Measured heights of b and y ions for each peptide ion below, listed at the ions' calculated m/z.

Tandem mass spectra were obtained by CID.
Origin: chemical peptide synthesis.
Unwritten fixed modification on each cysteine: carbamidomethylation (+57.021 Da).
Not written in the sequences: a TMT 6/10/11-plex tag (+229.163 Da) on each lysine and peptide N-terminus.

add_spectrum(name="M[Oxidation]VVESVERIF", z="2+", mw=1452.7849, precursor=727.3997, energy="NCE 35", ions=[(279.170,2,"y2"),(377.206,13,"b1"),(435.271,34,"y3"),(476.274,8,"b2"),(539.301,2,"y9++"),(564.314,5,"y4"),(575.342,12,"b3"),(588.318,100,"b8++"),(644.860,63,"b9++"),(663.382,7,"y5"),(704.385,38,"b4"),(750.414,67,"y6"),(791.417,7,"b5"),(879.457,20,"y7"),(890.485,12,"b6"),(978.525,22,"y8"),(1019.528,24,"b7"),(1077.594,34,"y9")])

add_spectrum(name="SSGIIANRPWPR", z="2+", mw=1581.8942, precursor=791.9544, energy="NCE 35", ions=[(272.172,8,"y2"),(317.202,12,"b1"),(404.234,8,"b2"),(448.746,4,"y7++"),(461.256,12,"b3"),(505.288,4,"y8++"),(514.806,32,"b8++"),(555.304,100,"y4"),(561.830,8,"y9++"),(574.340,40,"b4"),(590.341,8,"y10++"),(633.857,8,"y11++"),(656.372,36,"b10++"),(687.424,48,"b5"),(704.899,44,"b11++"),(711.405,12,"y5"),(758.461,60,"b6"),(825.448,12,"y6"),(872.504,28,"b7"),(896.485,12,"y7"),(1009.569,12,"y8"),(1028.605,68,"b8"),(1122.653,8,"y9"),(1179.675,4,"y10"),(1266.707,8,"y11"),(1311.737,16,"b10"),(1408.790,24,"b11")])

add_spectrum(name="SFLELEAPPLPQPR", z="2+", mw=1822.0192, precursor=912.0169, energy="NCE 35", ions=[(272.172,1,"y2"),(317.202,5,"b1"),(464.271,14,"b2"),(497.283,11,"y4"),(577.355,15,"b3"),(610.367,1,"y5"),(706.397,45,"b4"),(707.420,17,"y6"),(804.473,100,"y7"),(819.481,24,"b5"),(875.510,53,"y8"),(948.524,63,"b6"),(1004.552,20,"y9"),(1019.561,71,"b7"),(1116.614,3,"b8"),(1117.636,27,"y10"),(1246.679,14,"y11"),(1326.751,6,"b10"),(1359.763,9,"y12"),(1506.832,7,"y13"),(1551.862,2,"b12")])

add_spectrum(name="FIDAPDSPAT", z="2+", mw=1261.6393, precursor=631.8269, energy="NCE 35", ions=[(288.155,44,"y3"),(375.187,5,"y4"),(377.239,1,"b1"),(490.323,5,"b2"),(587.267,43,"y6"),(605.350,13,"b3"),(658.304,6,"y7"),(676.387,63,"b4"),(773.331,4,"y8"),(888.466,11,"b6"),(975.498,100,"b7"),(1143.588,2,"b9")])

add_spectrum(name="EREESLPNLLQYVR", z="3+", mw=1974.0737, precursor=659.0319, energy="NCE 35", ions=[(258.161,7,"b2++"),(274.187,5,"y2"),(322.682,10,"b3++"),(359.213,6,"b1"),(387.203,33,"b4++"),(396.242,3,"y6++"),(430.719,40,"b5++"),(437.251,19,"y3"),(487.261,45,"b6++"),(501.790,33,"y8++"),(515.314,4,"b2"),(535.788,12,"b7++"),(558.332,6,"y9++"),(565.309,49,"y4"),(592.809,89,"b8++"),(601.848,1,"y10++"),(644.357,17,"b3"),(649.351,92,"b9++"),(678.393,72,"y5"),(705.893,35,"b10++"),(730.891,2,"y12++"),(769.922,72,"b11++"),(773.399,9,"b4"),(791.477,37,"y6"),(808.941,11,"y13++"),(851.454,55,"b12++"),(860.431,10,"b5"),(900.988,54,"b13++"),(905.520,30,"y7"),(973.515,48,"b6"),(1002.573,100,"y8"),(1115.657,8,"y9"),(1184.611,8,"b8"),(1202.689,17,"y10"),(1297.695,3,"b9"),(1331.732,4,"y11"),(1410.779,3,"b10"),(1460.774,2,"y12")])

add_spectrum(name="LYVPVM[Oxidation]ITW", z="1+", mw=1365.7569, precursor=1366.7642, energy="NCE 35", ions=[(506.318,33,"b2"),(605.386,100,"b3"),(702.439,3,"b4"),(762.385,22,"y6"),(801.507,28,"b5"),(861.454,7,"y7"),(948.543,24,"b6"),(1024.517,4,"y8"),(1061.627,37,"b7"),(1162.674,41,"b8")])

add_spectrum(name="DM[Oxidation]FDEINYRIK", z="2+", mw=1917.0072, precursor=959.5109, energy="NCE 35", ions=[(345.197,10,"b1"),(376.276,11,"y1"),(489.360,7,"y2"),(492.233,1,"b2"),(518.329,2,"y6++"),(582.851,24,"y7++"),(639.301,2,"b3"),(640.364,2,"y8++"),(645.461,6,"y3"),(713.898,3,"y9++"),(715.335,8,"b9++"),(754.328,58,"b4"),(771.877,8,"b10++"),(787.416,66,"y10++"),(808.524,7,"y4"),(883.370,15,"b5"),(922.567,13,"y5"),(996.455,5,"b6"),(1035.651,21,"y6"),(1110.497,3,"b7"),(1164.694,100,"y7"),(1273.561,1,"b8"),(1279.721,10,"y8"),(1426.789,6,"y9"),(1429.662,6,"b9"),(1542.746,11,"b10"),(1573.825,15,"y10")])

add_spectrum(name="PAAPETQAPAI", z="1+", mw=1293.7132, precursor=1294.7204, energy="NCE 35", ions=[(398.260,5,"b2"),(469.297,18,"b3"),(695.393,11,"b5"),(796.440,7,"b6"),(826.430,7,"y8"),(897.468,3,"y9"),(924.499,43,"b7"),(995.536,100,"b8"),(1092.589,2,"b9"),(1163.626,16,"b10")])

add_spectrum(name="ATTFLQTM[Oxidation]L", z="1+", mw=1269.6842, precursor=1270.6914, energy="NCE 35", ions=[(402.255,3,"b2"),(503.303,11,"b3"),(508.244,2,"y4"),(650.371,33,"b4"),(763.455,62,"b5"),(768.396,2,"y6"),(869.444,1,"y7"),(891.514,100,"b6"),(970.491,4,"y8"),(992.561,76,"b7"),(1139.597,35,"b8")])

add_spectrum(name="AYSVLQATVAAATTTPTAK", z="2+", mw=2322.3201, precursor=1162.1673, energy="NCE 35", ions=[(376.276,20,"y1"),(447.313,9,"y2"),(464.271,9,"b2"),(548.361,3,"y3"),(551.303,17,"b3"),(630.872,1,"y11++"),(645.413,100,"y4"),(650.371,28,"b4"),(746.461,37,"y5"),(763.455,33,"b5"),(780.943,2,"y14++"),(847.509,25,"y6"),(887.020,2,"y16++"),(891.514,44,"b6"),(930.536,5,"y17++"),(948.556,49,"y7"),(962.551,52,"b7"),(1019.593,54,"y8"),(1063.599,39,"b8"),(1090.631,52,"y9"),(1233.704,51,"b10"),(1260.736,22,"y11"),(1304.741,43,"b11"),(1361.784,28,"y12"),(1375.778,32,"b12"),(1432.821,25,"y13"),(1476.826,17,"b13"),(1560.879,32,"y14"),(1577.874,4,"b14"),(1673.964,16,"y15"),(1678.921,4,"b15"),(1773.032,3,"y16"),(1775.974,2,"b16"),(1860.064,4,"y17"),(1877.022,1,"b17"),(1948.059,6,"b18")])

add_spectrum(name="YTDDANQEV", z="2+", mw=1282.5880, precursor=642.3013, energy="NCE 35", ions=[(247.129,20,"y2"),(375.187,7,"y3"),(393.234,13,"b1"),(489.230,20,"y4"),(494.281,7,"b2"),(560.267,13,"y5"),(609.308,33,"b3"),(724.335,13,"b4"),(795.372,47,"b5"),(891.369,7,"y8"),(909.415,53,"b6"),(1037.474,100,"b7")])